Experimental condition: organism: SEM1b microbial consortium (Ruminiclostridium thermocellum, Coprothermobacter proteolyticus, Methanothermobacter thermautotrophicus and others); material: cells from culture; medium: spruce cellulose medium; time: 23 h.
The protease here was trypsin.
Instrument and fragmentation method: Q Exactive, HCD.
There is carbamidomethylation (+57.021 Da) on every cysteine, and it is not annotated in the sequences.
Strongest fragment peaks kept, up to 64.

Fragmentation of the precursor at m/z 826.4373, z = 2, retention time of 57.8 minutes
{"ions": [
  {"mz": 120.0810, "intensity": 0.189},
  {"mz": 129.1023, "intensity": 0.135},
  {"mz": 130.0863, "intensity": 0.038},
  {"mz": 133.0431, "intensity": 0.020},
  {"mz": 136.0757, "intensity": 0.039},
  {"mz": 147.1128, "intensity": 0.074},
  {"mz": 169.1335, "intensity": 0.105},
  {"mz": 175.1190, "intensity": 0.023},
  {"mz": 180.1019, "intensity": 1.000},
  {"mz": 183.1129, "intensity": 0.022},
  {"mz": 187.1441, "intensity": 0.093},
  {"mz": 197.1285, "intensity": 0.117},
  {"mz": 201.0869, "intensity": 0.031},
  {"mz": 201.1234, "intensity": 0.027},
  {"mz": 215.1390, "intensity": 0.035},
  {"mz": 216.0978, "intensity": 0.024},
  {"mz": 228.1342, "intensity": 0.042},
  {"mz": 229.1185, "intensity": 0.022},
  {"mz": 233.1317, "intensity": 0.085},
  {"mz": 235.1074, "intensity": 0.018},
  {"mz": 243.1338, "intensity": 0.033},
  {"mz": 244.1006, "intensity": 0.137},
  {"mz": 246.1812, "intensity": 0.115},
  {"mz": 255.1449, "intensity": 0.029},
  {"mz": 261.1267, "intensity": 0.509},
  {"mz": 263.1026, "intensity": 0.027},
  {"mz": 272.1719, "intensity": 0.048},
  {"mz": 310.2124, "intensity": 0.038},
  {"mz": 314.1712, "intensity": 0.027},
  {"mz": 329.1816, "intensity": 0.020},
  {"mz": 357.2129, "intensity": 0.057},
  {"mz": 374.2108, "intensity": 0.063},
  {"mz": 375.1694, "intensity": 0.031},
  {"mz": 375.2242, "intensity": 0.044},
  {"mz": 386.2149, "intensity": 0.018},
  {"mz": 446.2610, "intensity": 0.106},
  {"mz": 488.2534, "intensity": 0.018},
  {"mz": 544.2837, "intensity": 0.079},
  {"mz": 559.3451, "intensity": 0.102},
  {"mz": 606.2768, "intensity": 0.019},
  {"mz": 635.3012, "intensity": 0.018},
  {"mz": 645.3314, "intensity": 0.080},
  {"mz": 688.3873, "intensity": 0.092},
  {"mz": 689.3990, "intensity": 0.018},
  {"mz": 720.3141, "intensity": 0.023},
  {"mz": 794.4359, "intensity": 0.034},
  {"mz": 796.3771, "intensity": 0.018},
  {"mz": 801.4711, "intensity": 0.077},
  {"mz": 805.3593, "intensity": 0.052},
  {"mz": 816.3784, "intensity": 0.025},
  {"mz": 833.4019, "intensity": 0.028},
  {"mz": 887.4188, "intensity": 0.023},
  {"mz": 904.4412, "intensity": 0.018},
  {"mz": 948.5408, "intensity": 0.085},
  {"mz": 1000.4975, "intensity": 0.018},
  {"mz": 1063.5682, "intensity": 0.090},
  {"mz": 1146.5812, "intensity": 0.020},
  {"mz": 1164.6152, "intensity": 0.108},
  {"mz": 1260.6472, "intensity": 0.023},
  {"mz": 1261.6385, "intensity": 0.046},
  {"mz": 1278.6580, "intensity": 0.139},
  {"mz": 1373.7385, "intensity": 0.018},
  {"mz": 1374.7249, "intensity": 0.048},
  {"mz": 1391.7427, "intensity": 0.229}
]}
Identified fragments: 147.1128 [y1+ +K], 246.1812 [y2+ +V], 375.2242 [y3+ +E], 446.2610 [y4+ +A], 559.3451 [y5+ +L], 688.3873 [y6+ +E], 801.4711 [y7+ +L], 948.5408 [y8+ +F], 1063.5682 [y9+ +D], 1164.6152 [y10+ +T], 1278.6580 [y11+ +N], 1391.7427 [y12+ +L], 261.1267 [b2+ +LM(+15.99)], 374.2108 [b3+ +L], 488.2534 [b4+ +N], 129.1023 [y1-H2O+], 130.0863 [y1-NH3+], 357.2129 [y3-H2O+], 1260.6472 [y11-H2O+], 1261.6385 [y11-NH3+], 1373.7385 [y12-H2O+], 1374.7249 [y12-NH3+], 197.1285 [b2-CH4SO+], 310.2124 [b3-CH4SO+], 233.1317 [a2+], 794.4359 [p-CH4SO++], 201.0869 [internal AE], 201.1234 [internal EV-CO], 215.1390 [internal LE-CO], 216.0978 [internal NT], 228.1342 [internal LN], 229.1185 [internal EV], 235.1074 [internal DF-CO], 243.1338 [internal LE], 263.1026 [internal DF], 314.1712 [internal ELA], 329.1816 [internal LNT], 375.1694 [internal M(+15.99)LN], 120.0810 [immonium F]
Peptide call: LM(+15.99)LNTDFLELAEVK
Confidence in the match: 99%
Mods: oxidation on M2
Calculated mass: 1650.8539 Da
Mass error: +3.7 ppm
Intensity explained: 60%
Bonds covered: 12 of 13
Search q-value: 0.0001
Observed mass: 1650.860 Da
Residues the ladder does not order: L1-M2